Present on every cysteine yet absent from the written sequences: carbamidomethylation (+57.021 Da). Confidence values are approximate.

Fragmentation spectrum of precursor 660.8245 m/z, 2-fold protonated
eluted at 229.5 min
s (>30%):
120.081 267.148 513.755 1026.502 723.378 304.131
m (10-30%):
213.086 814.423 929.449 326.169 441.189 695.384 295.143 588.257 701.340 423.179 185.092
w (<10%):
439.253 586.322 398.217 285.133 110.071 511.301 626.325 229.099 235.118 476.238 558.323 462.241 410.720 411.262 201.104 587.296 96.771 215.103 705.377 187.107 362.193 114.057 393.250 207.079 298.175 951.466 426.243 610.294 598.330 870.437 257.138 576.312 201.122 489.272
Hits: {"FFPDLLFHPMG": "firm"}
Calculated mass: 1319.6373 Da | Precursor mass error: -2.1 ppm | Intensity explained: 89% | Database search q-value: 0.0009 | Observed mass: 1319.634 Da
Peak assignments:
110.07	imm H
120.08	imm F
185.09	internal PD-CO
201.10	internal PM-CO
207.08	y2
213.09	internal PD
229.10	internal PM
235.12	internal HP
257.14	internal FH-CO
267.15	a2
285.13	internal FH
295.14	b2
304.13	y3
326.17	internal PDL
398.22	internal LFH
423.18	y4-H2O
439.25	internal PDLL
441.19	y4
489.27	internal DLLF
511.30	internal LLFH
513.76	y9 2+
586.32	internal PDLLF
588.26	y5
701.34	y6
723.38	internal PDLLFH
814.42	y7
929.45	y8
1026.50	y9

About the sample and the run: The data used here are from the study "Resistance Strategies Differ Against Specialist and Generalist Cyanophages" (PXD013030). Sample conditions: organism: Synechococcus; treatment: cyanophage infection. For digestion, trypsin was used. Spectra were acquired by HCD fragmentation; the instrument was Q Exactive.